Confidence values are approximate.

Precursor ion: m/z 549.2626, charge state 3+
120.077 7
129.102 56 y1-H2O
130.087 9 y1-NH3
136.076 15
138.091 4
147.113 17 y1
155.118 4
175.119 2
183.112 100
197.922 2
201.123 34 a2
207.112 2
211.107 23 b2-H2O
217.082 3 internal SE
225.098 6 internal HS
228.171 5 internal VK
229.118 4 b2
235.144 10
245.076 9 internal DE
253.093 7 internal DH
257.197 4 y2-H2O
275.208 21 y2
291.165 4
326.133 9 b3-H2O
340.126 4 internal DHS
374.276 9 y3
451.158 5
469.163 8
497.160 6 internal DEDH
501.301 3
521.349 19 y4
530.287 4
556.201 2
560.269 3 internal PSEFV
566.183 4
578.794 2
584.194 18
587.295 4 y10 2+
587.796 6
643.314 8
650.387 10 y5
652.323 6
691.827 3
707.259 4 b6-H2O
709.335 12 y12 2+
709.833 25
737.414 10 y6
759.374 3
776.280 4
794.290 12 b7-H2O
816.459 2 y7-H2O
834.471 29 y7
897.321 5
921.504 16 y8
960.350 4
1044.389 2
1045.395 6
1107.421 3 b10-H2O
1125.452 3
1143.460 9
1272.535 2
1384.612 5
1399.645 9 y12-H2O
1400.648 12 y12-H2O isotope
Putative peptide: EVDEDHSPSEFVKK (secure)
Chemical formula: C71H108N18O27
Precursor error: +1.7 ppm
Organism: Sordaria macrospora
Neutral mass: 1644.766 Da

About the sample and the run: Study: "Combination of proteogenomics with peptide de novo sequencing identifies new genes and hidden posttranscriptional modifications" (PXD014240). The sample was obtained from Sordaria macrospora. Experimental condition: strain: R19027 (wild type); genotype: wild type; genome: PRJNA391581; material: mycelium; time: 7 days; medium: BMM liquid medium; method: trypsin digestion, pH 8. The protein sample was treated with trypsin for digestion.